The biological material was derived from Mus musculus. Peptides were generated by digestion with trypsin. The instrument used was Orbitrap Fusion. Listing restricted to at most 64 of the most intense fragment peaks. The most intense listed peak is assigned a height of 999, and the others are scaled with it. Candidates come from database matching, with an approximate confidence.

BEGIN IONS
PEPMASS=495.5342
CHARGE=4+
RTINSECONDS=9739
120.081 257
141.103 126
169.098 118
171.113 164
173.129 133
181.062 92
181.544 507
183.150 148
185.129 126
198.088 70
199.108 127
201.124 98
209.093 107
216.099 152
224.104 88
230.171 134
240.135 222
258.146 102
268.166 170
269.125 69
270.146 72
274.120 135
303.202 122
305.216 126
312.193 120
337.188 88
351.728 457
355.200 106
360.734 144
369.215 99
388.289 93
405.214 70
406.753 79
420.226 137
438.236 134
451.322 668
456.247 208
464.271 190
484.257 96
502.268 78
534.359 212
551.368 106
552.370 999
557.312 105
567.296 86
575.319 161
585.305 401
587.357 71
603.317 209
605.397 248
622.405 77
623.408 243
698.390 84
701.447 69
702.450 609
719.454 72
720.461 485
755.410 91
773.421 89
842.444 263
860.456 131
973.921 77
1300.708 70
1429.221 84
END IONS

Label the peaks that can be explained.
451.32 y1 +K(+304.21); 552.37 y2 +T; 623.41 y3 +A; 720.46 y4 +P; 360.73 y4 2+; 199.11 b2 +TP; 312.19 b3 +I; 369.22 b4 +G; 456.25 b5 +S; 603.32 b6 +F; 773.42 b8 +LG; 860.46 b9 +S; 534.36 y2-H2O; 605.40 y3-H2O; 303.20 y3-H2O 2+; 702.45 y4-H2O; 351.73 y4-H2O 2+; 438.24 b5-H2O; 585.31 b6-H2O; 698.39 b7-H2O; 755.41 b8-H2O; 842.44 b9-H2O; 171.11 a2; 575.32 a6; 141.10 internal-PA-CO; 169.10 internal-PA; 173.13 internal-SL-CO; 185.13 internal-LA; 198.09 internal-SQ-H2O; 201.12 internal-SL; 216.10 internal-SQ; 240.14 internal-IGS-H2O; 258.15 internal-IGS; 268.17 internal-PIG; 270.15 internal-PAT; 355.20 internal-PIGS; 405.21 internal-IGSF; 502.27 internal-PIGSF; 120.08 imm F; 305.22 intact tag

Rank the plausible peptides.
TPIGSFLGSLASQPATK(+304.21)
Confidence: 0.99
Close rivals: n/a

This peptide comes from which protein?
Acetyl-CoA acetyltransferase, mitochondrial (Acat1, Q8QZT1), residues 47 to 63.